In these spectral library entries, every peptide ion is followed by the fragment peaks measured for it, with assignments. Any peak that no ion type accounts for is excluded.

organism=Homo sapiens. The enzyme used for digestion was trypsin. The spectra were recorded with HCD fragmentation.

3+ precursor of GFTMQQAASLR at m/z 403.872
120.08 84 imm(F)
157.11 2 y_1-H2O
158.09 11 y_1-NH3
173.13 12 SL-CO internal
175.12 45 y_1
177.10 75 a_2
201.12 5 SL internal
205.10 23 b_2
233.10 3 TM internal
257.12 7 QQ internal
260.11 3 MQ internal
271.18 9 y_2-NH3
288.13 14 b_3-H2O
288.20 17 y_2
306.14 15 b_3
314.18 3 y_6-H2O++
357.22 2 y_3-H2O
358.21 2 y_3-NH3
375.23 58 y_3
378.21 13 y_7-H2O++
419.17 8 b_4-H2O
428.26 12 y_4-H2O
429.25 6 y_4-NH3
446.27 100 y_4
517.31 47 y_5
547.23 7 b_5-H2O
628.34 8 y_6-NH3
645.37 15 y_6
675.29 5 b_6-H2O
756.40 8 y_7-NH3
773.42 12 y_7
Match confidence: 99%